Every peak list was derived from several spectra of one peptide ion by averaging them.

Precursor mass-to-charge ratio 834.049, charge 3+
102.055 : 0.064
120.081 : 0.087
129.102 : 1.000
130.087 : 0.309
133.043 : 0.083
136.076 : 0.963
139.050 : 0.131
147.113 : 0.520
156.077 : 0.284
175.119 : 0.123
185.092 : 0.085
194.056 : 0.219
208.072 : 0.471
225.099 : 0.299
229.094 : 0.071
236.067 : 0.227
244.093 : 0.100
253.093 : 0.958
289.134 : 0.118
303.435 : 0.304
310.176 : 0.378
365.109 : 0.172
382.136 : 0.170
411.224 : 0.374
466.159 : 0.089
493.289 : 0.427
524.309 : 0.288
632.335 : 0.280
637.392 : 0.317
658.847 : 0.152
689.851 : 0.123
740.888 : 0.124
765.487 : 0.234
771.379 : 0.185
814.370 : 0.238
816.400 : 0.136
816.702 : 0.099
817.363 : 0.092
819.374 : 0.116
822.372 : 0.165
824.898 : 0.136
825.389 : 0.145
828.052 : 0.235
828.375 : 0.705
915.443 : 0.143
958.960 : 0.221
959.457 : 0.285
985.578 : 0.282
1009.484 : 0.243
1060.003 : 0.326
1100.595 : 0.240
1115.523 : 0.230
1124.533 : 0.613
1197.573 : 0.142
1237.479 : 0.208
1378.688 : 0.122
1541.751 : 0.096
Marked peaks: 147.113: y1 +K; 310.176: y2 +Y; 411.224: y3 +T; 524.309: y4 +L; 637.392: y5 +I; 765.487: y6 +K; 985.578: y8 +GY; 493.289: y8++; 1100.595: y9 +D; 632.335: y10++ +Y; 1378.688: y11 +D; 689.851: y11++; 1541.751: y12 +Y; 771.379: y12++; 915.443: y14++ +C[Carbamidomethyl]K; 958.960: y15++ +S; 1009.484: y16++ +T; 1060.003: y17++ +T; 1124.533: y18++ +E; 253.093: b2 +HN[Deamidated]; 382.136: b3 +E; 1237.479: b10; 129.102: y1-H2O; 130.087: y1-NH3; 1115.523: y18-H2O++; 236.067: b2-NH3; 365.109: b3-NH3; 466.159: b4-NH3; 225.099: a2; 828.052: p-H2O+++; 828.375: p-NH3+++; 289.134: int. C[Carbamidomethyl]K; 102.055: imm. E; 133.043: imm. C(cam); 136.076: imm. Y; 959.457: y15++ isotope
Likeliest peptide: HN[Deamidated]ETTSC[Carbamidomethyl]KYDYDGYKILTYK [95%]
Modifications: deamidation on N2 and carbamidomethylation on C7 | Formula: C111H162N26O38S | Theoretical neutral mass: 2499.1264 Da | Intensity explained: 77% | Stretches of unproven order: H1-N2, C7-K8, G13-Y14

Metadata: Biological source: Escherichia coli. Tandem mass spectra were obtained by HCD.